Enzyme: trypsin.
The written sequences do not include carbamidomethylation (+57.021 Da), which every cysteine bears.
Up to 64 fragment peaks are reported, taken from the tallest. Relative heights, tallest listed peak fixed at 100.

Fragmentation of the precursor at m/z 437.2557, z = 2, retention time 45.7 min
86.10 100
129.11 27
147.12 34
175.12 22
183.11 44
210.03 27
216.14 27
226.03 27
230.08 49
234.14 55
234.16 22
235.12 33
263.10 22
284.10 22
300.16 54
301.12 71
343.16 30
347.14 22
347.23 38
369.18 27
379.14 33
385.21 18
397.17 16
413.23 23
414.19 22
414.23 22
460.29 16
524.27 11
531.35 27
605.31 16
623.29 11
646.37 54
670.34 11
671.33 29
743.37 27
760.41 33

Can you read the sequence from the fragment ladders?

The neutral mass of the precursor (m/z 437.2557, 2+) is 872.497 Da.

Starting from water plus a proton (19.018), the y series reads from the C-terminus:
y2 234.14: +215.12 = a gap that could be K + S
y3 347.23: +113.09 = L/I
y5 531.35: +184.12 = a gap that could be A + L/I
y6 646.37: +115.02 = D
y7 760.41: +114.04 = N
Step from the last y ion to MH+: 113.09 = L/I

Reading the b ions from the N-terminus, with a proton (1.007) as the start:
b? 343.16: +342.15 = a gap of unknown composition
b? 414.19: +71.03 = A

Between the cleavages of b 414.19 and y 347.23, by the precursor mass: 113.09 = L/I

Together the steps give LNDALL<215.12>, with each open stretch written as its mass. L = Leu or Ile.

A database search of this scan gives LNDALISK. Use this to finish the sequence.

SK weighs 215.127, for the gap of 215.12.
The peptide's calculated mass is 872.497 Da.

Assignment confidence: 99%
Annotation:
234.14,y(2)
343.16,b(3)
347.23,y(3)
397.17,b(4)-NH3
414.19,b(4)
531.35,y(5)
646.37,y(6)
760.41,y(7)